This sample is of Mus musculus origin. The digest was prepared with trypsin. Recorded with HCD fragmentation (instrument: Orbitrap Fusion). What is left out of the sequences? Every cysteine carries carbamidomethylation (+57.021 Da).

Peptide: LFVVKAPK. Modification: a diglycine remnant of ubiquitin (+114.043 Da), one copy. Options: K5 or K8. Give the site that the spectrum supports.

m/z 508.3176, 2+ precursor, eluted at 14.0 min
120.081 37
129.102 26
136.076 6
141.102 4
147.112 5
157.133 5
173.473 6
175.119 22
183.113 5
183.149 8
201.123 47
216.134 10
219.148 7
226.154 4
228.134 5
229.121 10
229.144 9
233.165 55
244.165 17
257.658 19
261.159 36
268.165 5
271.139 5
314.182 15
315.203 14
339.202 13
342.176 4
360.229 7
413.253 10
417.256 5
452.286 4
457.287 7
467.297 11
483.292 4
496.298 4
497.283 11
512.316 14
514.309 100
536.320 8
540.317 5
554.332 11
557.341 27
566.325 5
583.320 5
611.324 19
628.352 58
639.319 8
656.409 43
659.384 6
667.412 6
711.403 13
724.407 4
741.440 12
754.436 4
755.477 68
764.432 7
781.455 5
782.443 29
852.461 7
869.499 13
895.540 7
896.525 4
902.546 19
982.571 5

So it is K5: LFVVK(+114.04)APK. What is seen for y1 at 147.112, y2 at 244.165 and y3 at 315.203 fits K5 and does not fit K8.

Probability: 0.99
Annotated peaks:
120.081: Imm-F
129.102: y1-H2O
147.112: y1
226.154: y2-H2O
233.165: a2
244.165: y2
261.159: b2
315.203: y3
360.229: b3
413.253: int VK(+114.04)A
512.316: int VVK(+114.04)A
540.317: y4-NH3
557.341: y4
656.409: y5
755.477: y6
902.546: y7